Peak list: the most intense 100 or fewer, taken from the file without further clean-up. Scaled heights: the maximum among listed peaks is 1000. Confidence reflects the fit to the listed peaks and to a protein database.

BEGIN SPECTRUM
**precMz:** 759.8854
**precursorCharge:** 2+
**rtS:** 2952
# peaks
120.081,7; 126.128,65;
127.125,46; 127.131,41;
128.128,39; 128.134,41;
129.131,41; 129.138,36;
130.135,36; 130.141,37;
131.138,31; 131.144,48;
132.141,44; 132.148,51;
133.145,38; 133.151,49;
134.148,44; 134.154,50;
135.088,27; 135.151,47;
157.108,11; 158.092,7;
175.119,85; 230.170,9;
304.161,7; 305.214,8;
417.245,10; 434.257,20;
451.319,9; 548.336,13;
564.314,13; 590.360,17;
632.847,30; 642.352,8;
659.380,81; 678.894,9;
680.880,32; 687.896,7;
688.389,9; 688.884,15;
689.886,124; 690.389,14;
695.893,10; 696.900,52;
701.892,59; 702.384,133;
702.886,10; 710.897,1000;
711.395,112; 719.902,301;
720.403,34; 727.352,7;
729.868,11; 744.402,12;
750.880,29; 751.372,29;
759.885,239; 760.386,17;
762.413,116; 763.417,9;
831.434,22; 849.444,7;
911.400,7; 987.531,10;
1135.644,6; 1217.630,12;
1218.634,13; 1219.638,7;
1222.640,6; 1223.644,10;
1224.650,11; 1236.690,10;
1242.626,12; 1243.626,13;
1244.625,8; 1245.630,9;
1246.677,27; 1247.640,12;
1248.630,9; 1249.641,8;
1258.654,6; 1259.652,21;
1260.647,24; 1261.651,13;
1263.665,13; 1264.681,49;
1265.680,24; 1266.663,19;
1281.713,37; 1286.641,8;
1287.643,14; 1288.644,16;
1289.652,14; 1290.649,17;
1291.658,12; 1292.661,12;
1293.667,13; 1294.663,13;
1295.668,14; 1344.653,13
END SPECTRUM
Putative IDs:
#1 (tmtpro)-ERS(ph)PTFLER (confident, 99%)
Mods: a TMTpro tag on the N-terminus and phosphorylation on S3 | Monoisotopic mass: 1517.7564 Da | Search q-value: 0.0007 | Source protein: Electrogenic sodium bicarbonate cotransporter 1 (SLC4A4, Q9Y6R1) | Neutral mass: 1517.756 Da
Matched peaks:
ion	m/z
Imm-F	120.08
tag reporter	126.13
tag reporter	127.13
tag reporter	127.13
tag reporter	128.13
tag reporter	128.13
tag reporter	129.13
tag reporter	129.14
tag reporter	130.14
tag reporter	130.14
tag reporter	131.14
tag reporter	131.14
tag reporter	132.14
tag reporter	132.15
tag reporter	133.15
tag reporter	133.15
tag reporter	134.15
tag reporter	134.15
tag reporter	135.15
y1-H2O	157.11
y1-NH3	158.09
y1	175.12
y2	304.16
intact tag	305.21
y3	417.25
b1	434.26
y4	564.31
b2	590.36
b3-H3PO4	659.38
prec-H3PO4^2	710.90
prec-H3PO4^2 isotope	711.40
y6-H2O	744.40
prec-H2O^2	750.88
prec^2	759.89
prec^2 isotope	760.39
y6	762.41
y6 isotope	763.42
y7-H3PO4	831.43
y7-H2O	911.40
y8-H3PO4	987.53
b8-H3PO4	1246.68
b8	1344.65

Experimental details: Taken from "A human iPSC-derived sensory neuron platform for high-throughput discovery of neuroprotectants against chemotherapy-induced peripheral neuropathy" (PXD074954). The sample originates from Homo sapiens. Protease used: trypsin. Precursors were fragmented using HCD; instrument: Orbitrap Ascend.